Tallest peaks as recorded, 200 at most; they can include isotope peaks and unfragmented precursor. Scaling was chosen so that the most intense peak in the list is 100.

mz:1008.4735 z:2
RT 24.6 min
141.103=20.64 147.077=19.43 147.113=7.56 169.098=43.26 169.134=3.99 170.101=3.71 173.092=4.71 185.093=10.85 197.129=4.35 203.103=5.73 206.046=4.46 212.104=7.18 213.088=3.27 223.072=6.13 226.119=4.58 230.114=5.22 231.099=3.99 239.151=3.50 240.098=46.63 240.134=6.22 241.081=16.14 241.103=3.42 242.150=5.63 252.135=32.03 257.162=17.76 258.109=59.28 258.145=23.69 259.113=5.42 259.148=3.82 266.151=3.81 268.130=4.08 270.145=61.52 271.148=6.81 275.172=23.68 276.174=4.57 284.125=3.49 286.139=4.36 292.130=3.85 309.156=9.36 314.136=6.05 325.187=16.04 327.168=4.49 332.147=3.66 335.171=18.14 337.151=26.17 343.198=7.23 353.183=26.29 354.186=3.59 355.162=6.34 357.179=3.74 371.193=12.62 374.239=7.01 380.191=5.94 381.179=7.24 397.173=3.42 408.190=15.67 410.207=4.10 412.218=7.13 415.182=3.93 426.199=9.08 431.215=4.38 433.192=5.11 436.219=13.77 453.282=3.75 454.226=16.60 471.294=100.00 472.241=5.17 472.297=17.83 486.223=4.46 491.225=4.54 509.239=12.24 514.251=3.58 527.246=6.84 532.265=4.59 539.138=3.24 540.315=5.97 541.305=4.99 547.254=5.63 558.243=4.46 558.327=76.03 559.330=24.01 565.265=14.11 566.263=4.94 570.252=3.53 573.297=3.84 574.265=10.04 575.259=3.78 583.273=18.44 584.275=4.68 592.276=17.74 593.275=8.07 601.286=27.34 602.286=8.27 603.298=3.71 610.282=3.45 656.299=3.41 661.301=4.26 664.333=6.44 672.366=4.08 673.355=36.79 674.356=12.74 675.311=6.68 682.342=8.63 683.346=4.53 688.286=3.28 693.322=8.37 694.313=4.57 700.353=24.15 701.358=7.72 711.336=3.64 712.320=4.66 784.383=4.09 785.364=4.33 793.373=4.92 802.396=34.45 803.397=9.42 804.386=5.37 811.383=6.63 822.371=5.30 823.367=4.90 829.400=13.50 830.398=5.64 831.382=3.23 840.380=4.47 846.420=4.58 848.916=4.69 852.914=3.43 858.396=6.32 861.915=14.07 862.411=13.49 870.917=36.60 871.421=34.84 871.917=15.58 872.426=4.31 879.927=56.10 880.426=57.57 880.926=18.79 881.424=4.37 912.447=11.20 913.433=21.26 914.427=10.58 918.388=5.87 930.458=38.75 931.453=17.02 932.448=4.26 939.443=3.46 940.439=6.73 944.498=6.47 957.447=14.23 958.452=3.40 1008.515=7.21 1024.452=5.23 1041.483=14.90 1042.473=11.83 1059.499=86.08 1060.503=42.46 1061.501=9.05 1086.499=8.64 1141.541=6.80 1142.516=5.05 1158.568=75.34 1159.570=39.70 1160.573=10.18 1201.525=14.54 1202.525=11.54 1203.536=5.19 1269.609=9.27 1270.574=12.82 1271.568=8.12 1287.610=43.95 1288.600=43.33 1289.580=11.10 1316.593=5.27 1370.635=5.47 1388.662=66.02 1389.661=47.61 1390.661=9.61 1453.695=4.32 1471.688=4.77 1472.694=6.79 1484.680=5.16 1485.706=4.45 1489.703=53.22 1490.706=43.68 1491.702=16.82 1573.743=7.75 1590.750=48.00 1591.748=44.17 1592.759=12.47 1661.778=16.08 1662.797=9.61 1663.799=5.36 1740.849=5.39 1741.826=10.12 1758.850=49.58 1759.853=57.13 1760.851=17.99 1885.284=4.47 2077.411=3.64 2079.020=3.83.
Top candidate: EQPATTTEVEQEDSPVQK, 0.99
Chemical formula: C83H134N22O36
Precursor mass error: -0.3 ppm
Organism: Gibberella zeae
Precursor neutral mass: 2014.932 Da
Residues the ladder does not order: E1-Q2
Annotated peaks: 147.113 [y1+], 275.172 [y2+], 374.239 [y3+], 471.294 [y4+], 558.327 [y5+], 673.355 [y6+], 802.396 [y7+], 930.458 [y8+], 1059.499 [y9+], 1158.568 [y10+], 1287.610 [y11+], 1388.662 [y12+], 1489.703 [y13+], 1590.750 [y14+], 1661.778 [y15+], 1758.850 [y16+], 879.927 [y16++], 258.109 [b2+], 355.162 [b3+], 426.199 [b4+], 527.246 [b5+], 957.447 [b9+], 1086.499 [b10+], 257.162 [y2-H2O+], 258.145 [y2-NH3+], 453.282 [y4-H2O+], 540.315 [y5-H2O+], 541.305 [y5-NH3+], 784.383 [y7-H2O+], 785.364 [y7-NH3+], 912.447 [y8-H2O+], 913.433 [y8-NH3+], 1041.483 [y9-H2O+], 1042.473 [y9-NH3+], 1141.541 [y10-NH3+], 1269.609 [y11-H2O+], 1270.574 [y11-NH3+], 1370.635 [y12-H2O+], 1471.688 [y13-H2O+], 1472.694 [y13-NH3+], 1573.743 [y14-NH3+], 1740.849 [y16-H2O+], 1741.826 [y16-NH3+], 870.917 [y16-H2O++], 240.098 [b2-H2O+], 241.081 [b2-NH3+], 337.151 [b3-H2O+], 408.190 [b4-H2O+], 509.239 [b5-H2O+], 610.282 [b6-H2O+], 711.336 [b7-H2O+], 712.320 [b7-NH3+], 840.380 [b8-H2O+], 939.443 [b9-H2O+], 230.114 [a2+], 327.168 [a3+], 141.103 [int PA-CO], 169.098 [int PA], 169.134 [int PV-CO], 173.092 [int AT], 185.093 [int SP], 197.129 [int PV], 203.103 [int TT], 213.088 [int TE-H2O], 226.119 [int QP], 231.099 [int TE], 252.135 [int PAT-H2O], 270.145 [int PAT], 314.136 [int TTE-H2O], 325.187 [int PVQ], 332.147 [int TTE], 357.179 [int VEQ], 371.193 [int PATT], 412.218 [int SPVQ], 431.215 [int TTEV], 433.192 [int TTTE], 472.241 [int PATTT], 486.223 [int EVEQ], 601.286 [int PATTTE], 170.101 [int PA isotope], 241.103 [b2-H2O+ isotope], 259.113 [b2+ isotope], 259.148 [y2-NH3+ isotope], 271.148 [int PAT isotope], 276.174 [y2+ isotope], 472.297 [y4+ isotope], 559.330 [y5+ isotope], 602.286 [int PATTTE isotope], 674.356 [y6+ isotope], 803.397 [y7+ isotope], 871.421 [y16-H2O++ isotope], 871.917 [y16-H2O++ 2nd isotope], 872.426 [y16-H2O++ 3rd isotope], 880.426 [y16++ isotope], 880.926 [y16++ 2nd isotope], 881.424 [y16++ 3rd isotope], 931.453 [y8+ isotope], 932.448 [y8+ 2nd isotope], 958.452 [b9+ isotope], 1060.503 [y9+ isotope], 1061.501 [y9+ 2nd isotope], 1159.570 [y10+ isotope], 1160.573 [y10+ 2nd isotope], 1271.568 [y11-NH3+ isotope], 1389.661 [y12+ isotope], 1390.661 [y12+ 2nd isotope], 1490.706 [y13+ isotope], 1491.702 [y13+ 2nd isotope], 1591.748 [y14+ isotope], 1592.759 [y14+ 2nd isotope], 1759.853 [y16+ isotope], 1760.851 [y16+ 2nd isotope]

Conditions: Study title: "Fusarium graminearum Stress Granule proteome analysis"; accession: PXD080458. The biological material was derived from Fusarium graminearum. Sample conditions: extract: stress granule-enriched fraction. The enzyme used for digestion was trypsin. Mass spectrometer: Q Exactive.